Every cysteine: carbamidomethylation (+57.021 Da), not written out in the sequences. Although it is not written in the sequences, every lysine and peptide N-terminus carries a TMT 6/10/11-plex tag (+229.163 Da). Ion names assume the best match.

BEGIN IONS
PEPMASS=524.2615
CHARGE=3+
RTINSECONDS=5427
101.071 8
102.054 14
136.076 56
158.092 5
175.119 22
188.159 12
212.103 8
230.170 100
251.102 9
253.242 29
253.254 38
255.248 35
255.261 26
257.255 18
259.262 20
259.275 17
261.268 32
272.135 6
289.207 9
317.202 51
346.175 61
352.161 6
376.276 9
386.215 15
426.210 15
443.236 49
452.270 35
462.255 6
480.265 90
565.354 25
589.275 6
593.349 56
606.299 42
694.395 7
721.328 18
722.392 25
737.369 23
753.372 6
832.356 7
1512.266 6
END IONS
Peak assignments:
y1: 175.119
y3: 386.215
y4: 443.236
y5: 606.299
y6: 721.328
b1: 317.202
b2: 480.265
b3: 593.349
b4: 722.392
y1-NH3: 158.092
y2-NH3: 272.135
y4-NH3: 426.210
y5-NH3: 589.275
y6-H2O 2+: 352.161
y7-NH3: 832.356
b2-H2O: 462.255
a1: 289.207
a2: 452.270
a3: 565.354
a4: 694.395
PN internal: 212.103
Q immonium: 101.071
E immonium: 102.054
Y immonium: 136.076
tag ion: 230.170
Rank 1: SYLEQDYGPNR - very high
Modifications: only the fixed ones; Error: +0.0 ppm; Explained intensity: 67%; Bonds covered: 9 of 10

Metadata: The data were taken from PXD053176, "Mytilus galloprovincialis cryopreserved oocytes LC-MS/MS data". The analysed material came from Mytilus galloprovincialis. The sample: material: oocytes; multiplexed conditions: seawater control, DMSO 1.5 M, ethylene glycol 1.5 M, each cryoprotectant with flash freezing or monitored slow freezing; fraction: 2. Cleavage enzyme: trypsin. The spectra were recorded on LTQ Orbitrap Elite.